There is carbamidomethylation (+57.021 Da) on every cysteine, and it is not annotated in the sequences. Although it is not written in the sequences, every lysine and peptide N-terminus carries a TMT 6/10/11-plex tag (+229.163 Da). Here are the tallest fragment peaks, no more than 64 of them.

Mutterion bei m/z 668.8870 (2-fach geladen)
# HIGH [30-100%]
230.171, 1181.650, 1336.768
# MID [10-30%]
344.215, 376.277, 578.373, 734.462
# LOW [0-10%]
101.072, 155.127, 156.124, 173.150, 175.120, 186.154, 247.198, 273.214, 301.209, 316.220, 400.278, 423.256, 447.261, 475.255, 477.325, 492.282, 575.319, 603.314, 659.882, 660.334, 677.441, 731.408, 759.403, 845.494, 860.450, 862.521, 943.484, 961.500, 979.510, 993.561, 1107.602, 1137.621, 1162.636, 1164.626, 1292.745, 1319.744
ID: NMQGVTTK
Probability: 0.99
Modified residues: only the fixed ones | Formula: C51[13C]8H103N13[15N]2O17S | Mass error: +0.6 ppm | Explained intensity: 74% | Bonds covered: 7 of 7 | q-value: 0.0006 | Observed mass: 1335.759 Da | Cleavage: one end was not made by the enzyme | Residues the ladder does not order: none
Ions assigned: y1 = 376.277, y2 = 477.325, y3 = 578.373, y4 = 677.441, y5 = 734.462, y6 = 862.521, y7 = 993.561, b1 = 344.215, b2 = 475.255, b3 = 603.314, b4 = 660.334, b5 = 759.403, b6 = 860.450, b7 = 961.500, y6-NH3 = 845.494, y6-NH3(2+) = 423.256, b7-H2O = 943.484, a1 = 316.220, a2 = 447.261, a3 = 575.319, a5 = 731.408, precursor-H2O(2+) = 659.882, precursor = 1336.768, immonium Q = 101.072, intact tag = 230.171

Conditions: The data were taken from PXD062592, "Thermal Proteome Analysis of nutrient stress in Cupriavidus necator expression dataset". Sample origin: Cupriavidus necator H16. Conditions of this sample: strain: H16; material: cells. The protein sample was treated with trypsin for digestion. The peptides were measured on Q Exactive. Multiply charged fragments may be listed at their singly charged m/z, since the data were charge-deconvoluted.